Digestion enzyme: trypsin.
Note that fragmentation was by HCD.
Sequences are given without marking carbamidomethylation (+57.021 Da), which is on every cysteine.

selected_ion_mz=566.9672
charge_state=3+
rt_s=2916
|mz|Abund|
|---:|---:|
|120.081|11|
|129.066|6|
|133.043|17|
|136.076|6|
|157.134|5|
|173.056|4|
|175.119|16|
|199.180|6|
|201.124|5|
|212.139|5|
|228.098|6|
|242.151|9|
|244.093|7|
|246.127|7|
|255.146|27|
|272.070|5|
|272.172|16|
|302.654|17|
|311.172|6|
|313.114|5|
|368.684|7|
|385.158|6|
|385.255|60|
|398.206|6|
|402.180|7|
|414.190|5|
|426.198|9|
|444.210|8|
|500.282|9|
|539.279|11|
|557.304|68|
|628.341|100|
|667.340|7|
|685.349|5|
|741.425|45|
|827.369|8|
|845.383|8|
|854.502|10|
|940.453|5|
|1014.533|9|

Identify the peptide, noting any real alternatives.
DGTGLLQCLLAGDLPR (prob. 0.99)

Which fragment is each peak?
175.119: y1, 272.172: y2, 385.255: y3, 500.282: y4, 628.341: y6, 741.425: y7, 854.502: y8, 1014.533: y9, 173.056: b2, 444.210: b5, 685.349: b7, 845.383: b8, 255.146: y2-NH3, 313.114: b4-H2O, 426.198: b5-H2O, 539.279: b6-H2O, 667.340: b7-H2O, 827.369: b8-H2O, 940.453: b9-H2O, 129.066: AG internal, 242.151: LQ internal, 244.093: AGD internal, 402.180: LQC internal, 133.043: C(cam) immonium

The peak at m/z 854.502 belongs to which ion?
The peak at m/z 854.502 comes from y8, that is, the last 8 residues (LLAGDLPR), charge 1+.

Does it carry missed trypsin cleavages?
No, none.